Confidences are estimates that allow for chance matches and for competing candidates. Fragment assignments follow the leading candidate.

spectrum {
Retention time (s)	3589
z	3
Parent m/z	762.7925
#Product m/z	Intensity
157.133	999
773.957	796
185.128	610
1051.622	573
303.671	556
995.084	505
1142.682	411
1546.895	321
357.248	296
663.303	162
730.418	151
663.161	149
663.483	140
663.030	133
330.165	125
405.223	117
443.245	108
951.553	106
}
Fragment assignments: y3 +PLK 357.25, y10 1142.68, y14 1546.90, y14^2+ 773.96, y17^2+ +EIL 951.55, y18^2+ +S 995.08, y19^2+ +L 1051.62, b2 +AI 185.13, a2 157.13, internal-LSE 330.17, internal-LPHG 405.22, internal-ILSE 443.25
Assignment: AILSEILPHGLPFSVLNKPLK, good, 90%
Mods: none; Elemental formula: C109H180N26O27; Share of listed intensity explained: 79%; Bonds covered: 6 of 20; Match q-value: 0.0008; Observed mass: 2285.356 Da; Order taken from the database: A1-I2, E5-L7, P8-L11, P12-K18, P19-K21

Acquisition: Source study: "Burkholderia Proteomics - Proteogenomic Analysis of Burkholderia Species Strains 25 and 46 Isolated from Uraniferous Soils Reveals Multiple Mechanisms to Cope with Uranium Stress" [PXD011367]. Species of origin: Burkholderia sp. H5.7(2011). Conditions of this sample: strain: SRS-46; genome: SAMN08567954; material: cells; treatment: uranyl nitrate; dose: 1000 µM uranium; time: 1 day; medium: 4 M medium with 0.04% yeast extract. For digestion, trypsin was used. Instrument | Q Exactive.